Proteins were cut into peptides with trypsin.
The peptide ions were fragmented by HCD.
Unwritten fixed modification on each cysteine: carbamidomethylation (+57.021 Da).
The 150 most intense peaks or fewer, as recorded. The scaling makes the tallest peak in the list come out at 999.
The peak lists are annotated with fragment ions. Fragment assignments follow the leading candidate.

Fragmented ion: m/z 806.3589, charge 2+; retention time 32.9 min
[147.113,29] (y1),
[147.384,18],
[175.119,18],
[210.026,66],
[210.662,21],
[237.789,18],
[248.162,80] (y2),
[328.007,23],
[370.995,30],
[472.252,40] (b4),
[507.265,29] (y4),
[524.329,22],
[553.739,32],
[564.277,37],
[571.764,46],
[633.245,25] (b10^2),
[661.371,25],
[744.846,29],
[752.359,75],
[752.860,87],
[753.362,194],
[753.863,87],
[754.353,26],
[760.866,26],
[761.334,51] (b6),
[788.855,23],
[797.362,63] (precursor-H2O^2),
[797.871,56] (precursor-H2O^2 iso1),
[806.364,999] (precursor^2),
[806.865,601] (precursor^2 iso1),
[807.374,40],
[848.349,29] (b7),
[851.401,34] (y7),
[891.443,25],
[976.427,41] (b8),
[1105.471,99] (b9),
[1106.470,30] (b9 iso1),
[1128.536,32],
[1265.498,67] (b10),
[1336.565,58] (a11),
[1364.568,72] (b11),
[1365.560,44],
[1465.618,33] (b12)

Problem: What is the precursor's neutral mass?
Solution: Neutral mass: 1610.703 Da; formula: (m/z − 1.00728) × 2.

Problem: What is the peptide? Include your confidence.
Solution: {"LRSDCESQECVTK": "99%"}

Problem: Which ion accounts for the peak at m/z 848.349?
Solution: m/z: 848.349 | Ion: b7 | Description: the first 7 residues (LRSDCES), charge 1+